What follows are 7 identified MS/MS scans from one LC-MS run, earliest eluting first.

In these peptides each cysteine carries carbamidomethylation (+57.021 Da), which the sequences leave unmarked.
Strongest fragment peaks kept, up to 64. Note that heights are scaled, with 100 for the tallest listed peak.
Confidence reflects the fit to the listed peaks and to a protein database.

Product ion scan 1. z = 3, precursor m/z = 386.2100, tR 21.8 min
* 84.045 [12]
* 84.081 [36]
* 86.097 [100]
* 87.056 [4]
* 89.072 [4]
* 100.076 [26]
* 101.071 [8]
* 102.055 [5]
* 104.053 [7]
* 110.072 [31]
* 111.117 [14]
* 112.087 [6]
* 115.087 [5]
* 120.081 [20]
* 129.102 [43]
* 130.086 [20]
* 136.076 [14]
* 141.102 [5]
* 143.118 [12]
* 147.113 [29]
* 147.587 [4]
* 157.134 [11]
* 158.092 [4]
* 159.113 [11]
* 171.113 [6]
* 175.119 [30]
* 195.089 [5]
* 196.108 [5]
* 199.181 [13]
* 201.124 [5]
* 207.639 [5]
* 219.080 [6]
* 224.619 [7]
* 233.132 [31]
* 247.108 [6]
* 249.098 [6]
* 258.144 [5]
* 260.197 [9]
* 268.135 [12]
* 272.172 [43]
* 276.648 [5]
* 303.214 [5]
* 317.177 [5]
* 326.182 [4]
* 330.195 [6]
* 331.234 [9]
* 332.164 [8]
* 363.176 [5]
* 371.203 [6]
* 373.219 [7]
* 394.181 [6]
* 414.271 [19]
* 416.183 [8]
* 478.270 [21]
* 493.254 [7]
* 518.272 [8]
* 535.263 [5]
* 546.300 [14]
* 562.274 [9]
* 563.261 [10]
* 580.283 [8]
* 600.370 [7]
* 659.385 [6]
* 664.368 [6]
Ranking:
- AQHGVSVM[Oxidation]AIK (99%)
Matched intensity: 50%
Bond coverage: 7 of 10
Measured neutral mass: 1155.608 Da
Peak identities: 84.045 immonium Q-NH3, 84.081 immonium K-NH3, 86.097 immonium L/I, 101.071 immonium Q, 104.053 immonium M, 110.072 immonium H, 129.102 y1-H2O, 130.086 y1-NH3, 147.113 y1, 260.197 y2, 331.234 y3, 332.164 int. M[Oxidation]AI, 373.219 y7-H2O(2+), 394.181 b4, 414.271 y4-CH4SO, 478.270 y4, 493.254 b5, 562.274 b6-H2O, 563.261 b6-NH3, 580.283 b6, 600.370 y6-CH4SO, 664.368 y6

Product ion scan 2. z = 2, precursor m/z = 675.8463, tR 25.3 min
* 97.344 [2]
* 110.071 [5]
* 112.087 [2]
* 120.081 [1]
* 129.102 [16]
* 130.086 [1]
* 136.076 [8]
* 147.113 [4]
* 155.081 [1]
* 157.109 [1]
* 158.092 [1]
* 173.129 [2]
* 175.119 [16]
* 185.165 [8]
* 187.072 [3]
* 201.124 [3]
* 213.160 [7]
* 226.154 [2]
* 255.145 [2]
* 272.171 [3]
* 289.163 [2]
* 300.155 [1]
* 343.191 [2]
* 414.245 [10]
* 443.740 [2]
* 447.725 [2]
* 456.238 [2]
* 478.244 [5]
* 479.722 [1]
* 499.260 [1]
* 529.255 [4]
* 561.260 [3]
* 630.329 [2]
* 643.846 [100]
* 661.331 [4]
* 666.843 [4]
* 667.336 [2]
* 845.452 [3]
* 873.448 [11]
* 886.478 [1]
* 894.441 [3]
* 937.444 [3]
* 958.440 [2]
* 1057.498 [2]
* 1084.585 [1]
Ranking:
- IVYPERDM[Oxidation]GVR (90%)
Matched intensity: 70%
Bond coverage: 3 of 10
Measured neutral mass: 1349.678 Da
Peak identities: 112.087 immonium R-NH3, 136.076 immonium Y, 157.109 y1-H2O, 158.092 y1-NH3, 175.119 y1, 185.165 a2, 213.160 b2, 414.245 y4-CH4SO, 478.244 y4, 479.722 y8-NH3(2+), 561.260 y9-NH3(2+), 643.846 p-CH4SO(2+), 666.843 p-H2O(2+), 667.336 p-NH3(2+), 845.452 a7, 873.448 b7, 958.440 y8-NH3

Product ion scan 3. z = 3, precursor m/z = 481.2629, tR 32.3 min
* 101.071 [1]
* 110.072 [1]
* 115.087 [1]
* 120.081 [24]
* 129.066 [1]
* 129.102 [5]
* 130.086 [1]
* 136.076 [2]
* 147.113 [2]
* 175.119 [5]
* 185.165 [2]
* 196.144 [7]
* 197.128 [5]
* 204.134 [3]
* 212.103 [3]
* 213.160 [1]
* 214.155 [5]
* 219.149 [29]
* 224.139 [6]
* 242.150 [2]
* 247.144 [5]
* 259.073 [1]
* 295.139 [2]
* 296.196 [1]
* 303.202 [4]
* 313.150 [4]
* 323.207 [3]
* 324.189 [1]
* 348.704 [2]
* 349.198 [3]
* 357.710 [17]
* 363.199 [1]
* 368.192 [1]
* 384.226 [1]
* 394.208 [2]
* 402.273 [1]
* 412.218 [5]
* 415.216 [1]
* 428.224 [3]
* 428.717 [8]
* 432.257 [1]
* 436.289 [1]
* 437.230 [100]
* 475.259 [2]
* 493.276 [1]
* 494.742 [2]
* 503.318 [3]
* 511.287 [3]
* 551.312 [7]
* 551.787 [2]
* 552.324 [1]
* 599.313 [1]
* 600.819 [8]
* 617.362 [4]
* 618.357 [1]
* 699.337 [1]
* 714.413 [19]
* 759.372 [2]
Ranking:
- QLVLDPGARETSR (90%)
Matched intensity: 46%
Bond coverage: 5 of 12
Measured neutral mass: 1440.767 Da
Peak identities: 101.071 a1, 129.066 int. GA, 175.119 y1, 185.165 int. LV-CO, 213.160 int. LV, 214.155 a2, 224.139 b2-H2O, 242.150 b2, 323.207 b3-H2O, 324.189 b3-NH3, 363.199 y3, 428.224 y8-H2O(2+), 428.717 y8-NH3(2+), 436.289 b4-H2O, 437.230 y8(2+), 475.259 p-H2O(3+), 494.742 y9(2+), 600.819 y11(2+), 759.372 y7-NH3
Probable second peptide in the scan: FVPNTVVGK (2+, m/z 480.78): 147.113 y1, 204.134 y2, 247.144 b2, 303.202 y3, 402.273 y4, 503.318 y5, 617.362 y6, 714.413 y7

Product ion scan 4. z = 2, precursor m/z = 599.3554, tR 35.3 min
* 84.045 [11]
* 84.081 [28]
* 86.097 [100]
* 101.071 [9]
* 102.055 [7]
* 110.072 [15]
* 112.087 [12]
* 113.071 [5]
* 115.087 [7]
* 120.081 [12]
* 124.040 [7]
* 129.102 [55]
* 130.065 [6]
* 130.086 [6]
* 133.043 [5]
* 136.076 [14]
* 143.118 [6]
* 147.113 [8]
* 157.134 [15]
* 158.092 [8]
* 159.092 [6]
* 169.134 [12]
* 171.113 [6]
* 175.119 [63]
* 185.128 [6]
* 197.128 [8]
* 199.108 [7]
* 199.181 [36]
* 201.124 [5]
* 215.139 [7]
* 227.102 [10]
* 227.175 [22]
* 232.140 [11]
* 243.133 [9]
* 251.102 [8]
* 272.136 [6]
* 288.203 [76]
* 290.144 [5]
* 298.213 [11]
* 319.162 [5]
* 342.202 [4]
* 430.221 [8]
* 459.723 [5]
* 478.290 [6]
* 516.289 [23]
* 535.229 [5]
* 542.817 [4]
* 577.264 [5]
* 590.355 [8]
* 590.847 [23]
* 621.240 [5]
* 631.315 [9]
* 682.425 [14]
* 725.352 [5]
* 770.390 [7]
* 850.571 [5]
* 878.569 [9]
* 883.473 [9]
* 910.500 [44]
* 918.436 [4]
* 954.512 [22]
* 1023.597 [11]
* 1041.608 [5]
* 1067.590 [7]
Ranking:
- ILAIRDNLNR (99%)
Matched intensity: 46%
Bond coverage: 6 of 9
Measured neutral mass: 1196.696 Da
Peak identities: 86.097 immonium L/I, 112.087 immonium R-NH3, 157.134 int. LA-CO, 158.092 y1-NH3, 175.119 y1, 185.128 int. LA, 199.181 a2, 227.175 b2, 272.136 y2-NH3, 298.213 b3, 516.289 y4, 542.817 y9(2+), 590.355 p-H2O(2+), 590.847 p-NH3(2+), 631.315 y5, 682.425 b6, 770.390 y6-NH3, 883.473 y7-NH3, 954.512 y8-NH3, 1023.597 b9, 1067.590 y9-NH3

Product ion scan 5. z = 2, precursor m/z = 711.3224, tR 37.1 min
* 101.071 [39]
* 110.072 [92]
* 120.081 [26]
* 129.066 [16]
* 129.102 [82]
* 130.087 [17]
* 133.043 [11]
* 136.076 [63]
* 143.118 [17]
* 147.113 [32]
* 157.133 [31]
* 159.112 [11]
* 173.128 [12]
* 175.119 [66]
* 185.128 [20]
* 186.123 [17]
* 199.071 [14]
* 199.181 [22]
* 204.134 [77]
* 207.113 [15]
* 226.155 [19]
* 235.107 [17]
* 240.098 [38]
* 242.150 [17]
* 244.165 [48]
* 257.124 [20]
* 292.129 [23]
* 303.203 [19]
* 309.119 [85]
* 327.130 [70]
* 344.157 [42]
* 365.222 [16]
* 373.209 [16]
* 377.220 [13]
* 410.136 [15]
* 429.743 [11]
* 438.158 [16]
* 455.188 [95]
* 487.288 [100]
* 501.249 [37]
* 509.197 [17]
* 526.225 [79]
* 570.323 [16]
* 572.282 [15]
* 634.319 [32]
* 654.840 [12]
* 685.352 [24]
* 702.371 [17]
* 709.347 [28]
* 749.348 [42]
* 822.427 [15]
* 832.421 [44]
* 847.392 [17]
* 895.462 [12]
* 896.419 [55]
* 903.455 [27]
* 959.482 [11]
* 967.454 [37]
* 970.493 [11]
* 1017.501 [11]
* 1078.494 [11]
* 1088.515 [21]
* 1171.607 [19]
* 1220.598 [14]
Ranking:
- [Gln->pyro-Glu]-QSQQAFDM[Oxidation]PSVGK (99%)
Matched intensity: 59%
Bond coverage: 10 of 12
Measured neutral mass: 1420.630 Da
Peak identities: 101.071 immonium Q, 120.081 immonium F, 129.102 y1-H2O, 130.087 y1-NH3, 147.113 y1, 186.123 y2-H2O, 199.071 b2, 204.134 y2, 257.124 int. QQ, 303.203 y3, 309.119 b3-H2O, 327.130 b3, 344.157 int. SQQ, 373.209 y4-NH3, 410.136 int. FDM[Oxidation], 438.158 b4-NH3, 455.188 b4, 487.288 y5, 509.197 b5-NH3, 526.225 b5, 570.323 y6-CH4SO, 634.319 y6, 685.352 y7-CH4SO, 749.348 y7, 832.421 y8-CH4SO, 896.419 y8, 903.455 y9-CH4SO, 967.454 y9, 1078.494 y10-NH3

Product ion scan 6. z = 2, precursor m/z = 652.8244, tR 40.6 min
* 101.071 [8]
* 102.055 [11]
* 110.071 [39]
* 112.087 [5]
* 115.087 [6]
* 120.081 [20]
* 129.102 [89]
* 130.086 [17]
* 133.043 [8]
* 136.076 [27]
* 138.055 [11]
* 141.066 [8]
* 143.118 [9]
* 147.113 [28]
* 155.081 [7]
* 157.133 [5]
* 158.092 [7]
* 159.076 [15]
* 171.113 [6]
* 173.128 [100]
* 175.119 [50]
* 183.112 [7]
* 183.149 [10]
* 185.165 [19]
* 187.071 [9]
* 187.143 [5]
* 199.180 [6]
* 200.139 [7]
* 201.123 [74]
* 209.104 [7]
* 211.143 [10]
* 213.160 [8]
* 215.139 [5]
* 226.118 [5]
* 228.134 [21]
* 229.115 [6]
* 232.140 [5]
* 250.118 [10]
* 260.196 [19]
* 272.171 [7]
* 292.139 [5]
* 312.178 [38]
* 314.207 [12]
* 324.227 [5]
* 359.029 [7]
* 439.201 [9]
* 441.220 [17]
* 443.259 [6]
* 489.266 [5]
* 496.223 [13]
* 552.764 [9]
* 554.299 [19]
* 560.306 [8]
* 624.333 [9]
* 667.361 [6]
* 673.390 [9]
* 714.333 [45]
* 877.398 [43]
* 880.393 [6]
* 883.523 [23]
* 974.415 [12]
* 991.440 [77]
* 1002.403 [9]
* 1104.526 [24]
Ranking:
- SLINYCIEHR (99%)
Matched intensity: 60%
Bond coverage: 8 of 9
Measured neutral mass: 1303.634 Da
Peak identities: 102.055 immonium E, 110.071 immonium H, 112.087 immonium R-NH3, 133.043 immonium C(cam), 136.076 immonium Y, 158.092 y1-NH3, 173.128 a2, 175.119 y1, 183.112 b2-H2O, 200.139 int. IN-CO, 201.123 b2, 228.134 int. IN, 312.178 y2, 314.207 b3, 439.201 y6(2+), 441.220 y3, 496.223 y7(2+), 552.764 y8(2+), 554.299 y4, 714.333 y5, 877.398 y6, 974.415 y7-NH3, 991.440 y7, 1104.526 y8

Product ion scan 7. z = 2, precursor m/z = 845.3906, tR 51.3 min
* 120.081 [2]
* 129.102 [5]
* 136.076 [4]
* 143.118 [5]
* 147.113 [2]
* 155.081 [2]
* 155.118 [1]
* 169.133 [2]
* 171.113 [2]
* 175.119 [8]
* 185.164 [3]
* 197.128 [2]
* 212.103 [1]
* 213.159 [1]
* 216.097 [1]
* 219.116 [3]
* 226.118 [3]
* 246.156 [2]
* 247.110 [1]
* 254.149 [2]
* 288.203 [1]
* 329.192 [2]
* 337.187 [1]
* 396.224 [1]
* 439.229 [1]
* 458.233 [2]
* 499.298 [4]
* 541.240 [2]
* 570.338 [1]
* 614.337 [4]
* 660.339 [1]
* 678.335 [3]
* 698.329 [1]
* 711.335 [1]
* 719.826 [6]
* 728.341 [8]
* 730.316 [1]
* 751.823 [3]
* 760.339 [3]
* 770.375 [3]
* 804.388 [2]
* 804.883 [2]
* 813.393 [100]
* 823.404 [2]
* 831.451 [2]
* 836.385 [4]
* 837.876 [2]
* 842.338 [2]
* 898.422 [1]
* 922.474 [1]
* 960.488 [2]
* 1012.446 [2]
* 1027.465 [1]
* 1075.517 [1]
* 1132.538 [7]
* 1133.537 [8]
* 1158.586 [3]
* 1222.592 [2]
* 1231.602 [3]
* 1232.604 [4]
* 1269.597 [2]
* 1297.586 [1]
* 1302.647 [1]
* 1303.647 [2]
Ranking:
- GLPGAWEWDREM[Oxidation]AR (90%)
Matched intensity: 59%
Bond coverage: 6 of 13
Measured neutral mass: 1688.767 Da
Peak identities: 143.118 a2, 171.113 b2, 175.119 y1, 246.156 y2, 329.192 y3-CH4SO, 396.224 b5, 458.233 y4-CH4SO, 614.337 y5-CH4SO, 678.335 y5, 728.341 y12-CH4SO(2+), 751.823 y12-NH3(2+), 760.339 y12(2+), 813.393 p-CH4SO(2+), 836.385 p-H2O(2+), 1012.446 b9, 1269.597 a11, 1297.586 b11

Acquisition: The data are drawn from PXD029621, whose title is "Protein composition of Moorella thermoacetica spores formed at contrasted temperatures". Material from Moorella thermoacetica ATCC 39073 was analysed. Spores lysed by bead beating, proteins given a short SDS-PAGE migration and in-gel trypsin digestion; nanoLC C18 75-min gradient on a Q Exactive Plus, data-dependent HCD, label-free spectral counting. Recorded for this sample: strain: ATCC 39073; material: spores; treatment: sporulation at 55 °C; medium: meat liver agar; extract: total spore protein extract. Protease used: trypsin. MS instrument: Exactive Plus | fragmentation: HCD.